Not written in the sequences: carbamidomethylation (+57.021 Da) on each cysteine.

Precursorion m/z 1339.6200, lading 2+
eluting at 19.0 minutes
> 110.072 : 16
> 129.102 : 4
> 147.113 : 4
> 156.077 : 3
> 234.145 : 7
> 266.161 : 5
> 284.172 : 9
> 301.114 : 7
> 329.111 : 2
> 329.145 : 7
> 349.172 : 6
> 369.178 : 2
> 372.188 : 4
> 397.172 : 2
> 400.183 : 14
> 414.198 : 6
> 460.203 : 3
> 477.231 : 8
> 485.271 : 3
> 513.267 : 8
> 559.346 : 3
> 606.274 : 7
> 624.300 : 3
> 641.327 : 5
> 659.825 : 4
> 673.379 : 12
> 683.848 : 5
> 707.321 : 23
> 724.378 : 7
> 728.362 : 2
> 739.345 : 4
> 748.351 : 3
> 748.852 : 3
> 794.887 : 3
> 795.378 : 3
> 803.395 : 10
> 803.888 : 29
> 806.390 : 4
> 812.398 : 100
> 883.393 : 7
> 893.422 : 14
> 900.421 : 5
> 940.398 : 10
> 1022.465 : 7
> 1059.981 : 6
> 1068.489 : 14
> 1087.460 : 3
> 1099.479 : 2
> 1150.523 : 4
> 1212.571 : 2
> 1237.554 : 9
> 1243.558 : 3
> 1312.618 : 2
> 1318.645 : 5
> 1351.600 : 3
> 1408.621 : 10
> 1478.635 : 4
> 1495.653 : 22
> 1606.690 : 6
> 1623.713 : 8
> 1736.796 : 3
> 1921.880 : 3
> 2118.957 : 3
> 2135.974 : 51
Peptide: VQWKVDNALQSGNSQESVTEQDSK via the M+1 peak
Match confidence: tentative, 45%
Close rivals: VQ(+0.98)WKVDNALQSGNSQESVTEQDSK, tentative, 40%
Deamidation and a 13C precursor both add about 1 Da.
Neutral mass: 2677.225 Da (M+1 peak)
Interpreted peaks for the first candidate: 129.10 y1-H2O | 147.11 y1 | 234.15 y2 | 301.11 int(DNA) | 329.15 int(VDN) | 349.17 y3 | 400.18 int(VDNA) | 414.20 int(DNAL) | 460.20 y4-NH3 | 477.23 y4 | 606.27 y5 | 707.32 y6 | 806.39 y7 | 893.42 y8 | 1022.47 y9 | 1059.98 y20-NH3(2+) | 1068.49 y20(2+) | 1150.52 y10 | 1237.55 y11 | 1351.60 y12 | 1408.62 y13 | 1478.64 y14-NH3 | 1495.65 y14 | 1606.69 y15-NH3 | 1623.71 y15 | 1736.80 y16 | 1921.88 y18 | 2118.96 y20-NH3 | 2135.97 y20

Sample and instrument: Organism: Homo sapiens. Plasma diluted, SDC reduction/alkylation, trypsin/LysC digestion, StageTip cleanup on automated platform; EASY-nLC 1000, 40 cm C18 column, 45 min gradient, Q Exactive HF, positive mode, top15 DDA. Digestion protease: trypsin. Fragmentation = HCD.